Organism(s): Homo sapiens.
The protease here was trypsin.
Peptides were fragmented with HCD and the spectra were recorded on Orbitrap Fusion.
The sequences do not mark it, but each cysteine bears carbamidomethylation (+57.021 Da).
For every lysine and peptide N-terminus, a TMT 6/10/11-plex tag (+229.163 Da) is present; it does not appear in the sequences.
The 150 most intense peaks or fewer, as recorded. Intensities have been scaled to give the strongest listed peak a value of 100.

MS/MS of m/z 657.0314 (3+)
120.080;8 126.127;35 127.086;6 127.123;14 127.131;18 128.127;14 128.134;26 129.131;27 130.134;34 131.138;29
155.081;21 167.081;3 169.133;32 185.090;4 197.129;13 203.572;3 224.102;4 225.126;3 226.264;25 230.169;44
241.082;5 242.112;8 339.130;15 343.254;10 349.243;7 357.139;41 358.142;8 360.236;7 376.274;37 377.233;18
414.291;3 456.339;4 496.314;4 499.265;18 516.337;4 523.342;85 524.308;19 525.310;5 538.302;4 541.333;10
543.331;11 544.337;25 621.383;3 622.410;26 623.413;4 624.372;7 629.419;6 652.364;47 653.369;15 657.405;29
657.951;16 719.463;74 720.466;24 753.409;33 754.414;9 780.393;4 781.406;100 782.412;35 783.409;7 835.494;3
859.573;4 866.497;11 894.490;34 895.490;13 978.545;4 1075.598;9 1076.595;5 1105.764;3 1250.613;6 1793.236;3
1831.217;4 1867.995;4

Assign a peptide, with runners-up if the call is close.
FFQELPGSDPVFK (confidence 99%)

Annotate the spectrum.
Imm-F 120.08
reporter 126.13
int PG-CO 127.09
reporter 127.12
reporter 127.13
reporter 128.13
reporter 128.13
reporter 129.13
reporter 130.13
reporter 131.14
int PG 155.08
int PV-CO 169.13
int PV 197.13
int PGS-H2O 224.10
cleaved tag 230.17
int PGS 242.11
a1 349.24
int PGSD 357.14
int PGSD 13C 358.14
y4(2+) 360.24
y1 376.27
b1 377.23
a2 496.31
y2 523.34
b2 524.31
b2 13C 525.31
y8(2+) 538.30
y3 622.41
y3 13C 623.41
a3 624.37
b3 652.36
b3 13C 653.37
y4 719.46
y4 13C 720.47
a4 753.41
a4 13C 754.41
b4 781.41
b4 13C 782.41
b4 13C2 783.41
a5 866.50
b5 894.49
b5 13C 895.49
y7 978.55
y8 1075.60
y8 13C 1076.60
b9 1250.61

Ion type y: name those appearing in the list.
y1, y2, y3, y4, y7 and y8.